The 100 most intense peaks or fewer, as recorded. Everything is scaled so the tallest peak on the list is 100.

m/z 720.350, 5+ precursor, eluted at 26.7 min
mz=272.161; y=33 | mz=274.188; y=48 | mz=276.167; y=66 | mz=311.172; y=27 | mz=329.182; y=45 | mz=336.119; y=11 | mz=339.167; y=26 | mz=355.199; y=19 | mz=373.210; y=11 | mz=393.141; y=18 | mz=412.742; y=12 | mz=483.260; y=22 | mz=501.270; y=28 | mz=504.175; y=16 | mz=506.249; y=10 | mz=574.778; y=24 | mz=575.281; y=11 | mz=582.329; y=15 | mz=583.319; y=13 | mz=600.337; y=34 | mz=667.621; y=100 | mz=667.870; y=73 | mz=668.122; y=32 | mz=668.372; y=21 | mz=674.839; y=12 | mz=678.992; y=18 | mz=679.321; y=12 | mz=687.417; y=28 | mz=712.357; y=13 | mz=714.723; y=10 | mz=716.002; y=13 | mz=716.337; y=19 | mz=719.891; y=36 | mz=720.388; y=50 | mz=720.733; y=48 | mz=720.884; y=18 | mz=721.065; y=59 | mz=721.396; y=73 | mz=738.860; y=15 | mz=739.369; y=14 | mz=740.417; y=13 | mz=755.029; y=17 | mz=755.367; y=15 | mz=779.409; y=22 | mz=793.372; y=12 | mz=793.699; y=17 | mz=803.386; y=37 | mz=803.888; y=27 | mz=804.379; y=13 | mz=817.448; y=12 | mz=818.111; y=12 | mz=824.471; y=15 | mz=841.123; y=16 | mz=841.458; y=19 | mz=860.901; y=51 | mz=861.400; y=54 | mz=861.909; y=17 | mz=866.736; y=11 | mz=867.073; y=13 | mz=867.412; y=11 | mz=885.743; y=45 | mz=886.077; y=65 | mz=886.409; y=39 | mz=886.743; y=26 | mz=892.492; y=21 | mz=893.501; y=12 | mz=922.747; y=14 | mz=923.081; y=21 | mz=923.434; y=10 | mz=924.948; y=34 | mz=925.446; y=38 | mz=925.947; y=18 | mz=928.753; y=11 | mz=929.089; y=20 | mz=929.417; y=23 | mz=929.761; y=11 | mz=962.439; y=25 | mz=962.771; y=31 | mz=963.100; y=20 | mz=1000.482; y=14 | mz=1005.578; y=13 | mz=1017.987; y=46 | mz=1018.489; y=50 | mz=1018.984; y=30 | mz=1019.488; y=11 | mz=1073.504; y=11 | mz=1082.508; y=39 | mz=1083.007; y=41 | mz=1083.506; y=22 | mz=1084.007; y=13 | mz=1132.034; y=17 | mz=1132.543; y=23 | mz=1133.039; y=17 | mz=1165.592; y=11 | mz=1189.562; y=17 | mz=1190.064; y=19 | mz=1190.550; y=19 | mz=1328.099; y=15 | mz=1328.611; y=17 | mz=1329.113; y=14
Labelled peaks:
- 276.17: y2 +TR
- 506.25: y8²⁺
- 574.78: y9²⁺ +H
- 674.84: y11²⁺ +TV
- 738.86: y12²⁺ +Q
- 803.39: y13²⁺ +E
- 860.90: y14²⁺ +D
- 924.95: y15²⁺ +K
- 1017.99: y16²⁺ +W
- 678.99: y16³⁺
- 1082.51: y17²⁺ +E
- 1132.03: y18²⁺ +V
- 755.03: y18³⁺
- 1189.56: y19²⁺ +D
- 793.37: y19³⁺
- 866.74: y21³⁺ +GY
- 1328.10: y22²⁺ +G
- 885.74: y22³⁺
- 928.75: y23³⁺ +E
- 962.44: y24³⁺ +T
- 272.16: b3 +TAV
- 373.21: b4 +T
- 501.27: b5 +Q
- 600.34: b6 +V
- 1073.50: y17-H2O²⁺
- 355.20: b4-H2O
- 483.26: b5-H2O
- 582.33: b6-H2O
- 583.32: b6-NH3
- 311.17: int VTQ-H2O
- 329.18: int VTQ
- 336.12: int GYD
- 393.14: int GGYD
- 575.28: y9²⁺ iso1
- 679.32: y16³⁺ iso1
- 755.37: y18³⁺ iso1
- 793.70: y19³⁺ iso1
- 803.89: y13²⁺ iso1
- 861.40: y14²⁺ iso1
- 861.91: y14²⁺ iso2
- 867.07: y21³⁺ iso1
- 867.41: y21³⁺ iso2
- 886.08: y22³⁺ iso1
- 886.41: y22³⁺ iso2
- 886.74: y22³⁺ iso3
- 925.45: y15²⁺ iso1
- 925.95: y15²⁺ iso2
- 929.09: y23³⁺ iso1
- 929.42: y23³⁺ iso2
- 962.77: y24³⁺ iso1
- 963.10: y24³⁺ iso2
- 1018.49: y16²⁺ iso1
- 1018.98: y16²⁺ iso2
- 1019.49: y16²⁺ iso3
- 1083.01: y17²⁺ iso1
- 1083.51: y17²⁺ iso2
- 1084.01: y17²⁺ iso3
- 1132.54: y18²⁺ iso1
- 1133.04: y18²⁺ iso2
- 1190.06: y19²⁺ iso1
- 1328.61: y22²⁺ iso1
- 1329.11: y22²⁺ iso2
Potential peptides:
1) TAVTQVLTEGGYDVEWKDEQTVHTGYREETR: 0.99
Formula: C155H237N43O56; Monoisotopic mass: 3596.7019 Da; Explained intensity: 61%; From protein: Lipoprotein (NITMOv2_1165, A0A0K2G9E7); Location: 42-72; Measured neutral mass: 3596.714 Da

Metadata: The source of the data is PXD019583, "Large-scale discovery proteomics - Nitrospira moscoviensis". The biological material was derived from Nitrospira moscoviensis. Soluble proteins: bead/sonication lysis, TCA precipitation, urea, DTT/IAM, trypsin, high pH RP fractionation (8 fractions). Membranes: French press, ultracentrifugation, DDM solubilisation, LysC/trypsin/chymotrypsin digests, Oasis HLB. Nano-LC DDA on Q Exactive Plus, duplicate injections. Experimental condition: strain: M-1; genome: NZ_CP011801.1; material: cells; medium: NOB mineral salts medium with nitrite; setting: membrane bioreactor, steady state; extract: membrane protein fraction (DDM solubilised). Protein cleavage by trypsin.